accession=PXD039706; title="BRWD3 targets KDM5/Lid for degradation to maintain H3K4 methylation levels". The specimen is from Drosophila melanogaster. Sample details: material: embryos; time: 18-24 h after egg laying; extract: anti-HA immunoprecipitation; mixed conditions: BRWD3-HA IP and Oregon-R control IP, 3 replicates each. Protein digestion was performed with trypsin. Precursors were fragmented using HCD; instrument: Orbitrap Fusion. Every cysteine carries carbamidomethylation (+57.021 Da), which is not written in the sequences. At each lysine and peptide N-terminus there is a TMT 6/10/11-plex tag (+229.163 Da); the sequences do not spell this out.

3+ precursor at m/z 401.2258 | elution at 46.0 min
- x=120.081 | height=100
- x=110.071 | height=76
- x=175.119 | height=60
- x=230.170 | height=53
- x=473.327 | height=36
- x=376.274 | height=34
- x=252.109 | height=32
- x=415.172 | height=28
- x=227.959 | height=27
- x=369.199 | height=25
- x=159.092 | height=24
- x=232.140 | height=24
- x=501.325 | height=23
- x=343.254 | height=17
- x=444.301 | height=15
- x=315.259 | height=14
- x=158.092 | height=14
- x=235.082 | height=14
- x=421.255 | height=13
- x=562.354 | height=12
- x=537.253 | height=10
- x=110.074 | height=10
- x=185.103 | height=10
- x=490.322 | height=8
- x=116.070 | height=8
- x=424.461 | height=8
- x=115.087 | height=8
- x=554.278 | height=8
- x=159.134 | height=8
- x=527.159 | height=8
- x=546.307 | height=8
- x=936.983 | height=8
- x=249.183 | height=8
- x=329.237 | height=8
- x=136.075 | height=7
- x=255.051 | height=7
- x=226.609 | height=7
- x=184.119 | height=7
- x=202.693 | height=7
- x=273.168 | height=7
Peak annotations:
- imm(H), 110.071
- imm(F), 120.081
- y1-NH3, 158.092
- y1, 175.119
- y3^2, 185.103
- cleaved tag, 230.170
- y2, 232.140
- a1, 315.259
- b1, 343.254
- y3, 369.199
- b2, 444.301
- a3, 473.327
- b3, 501.325
- y5-NH3, 537.253
- y5, 554.278
Peptide: LTGFGQHGR - 99%
Modified residues: only the fixed ones; Error: -0.9 ppm; Backbone bonds with an ion: 7 of 8; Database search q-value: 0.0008; Source protein: Alpha-methylacyl-CoA racemase, isoform A (Amacr, Q9VIK0); Residues whose order the peaks leave open: G5-Q6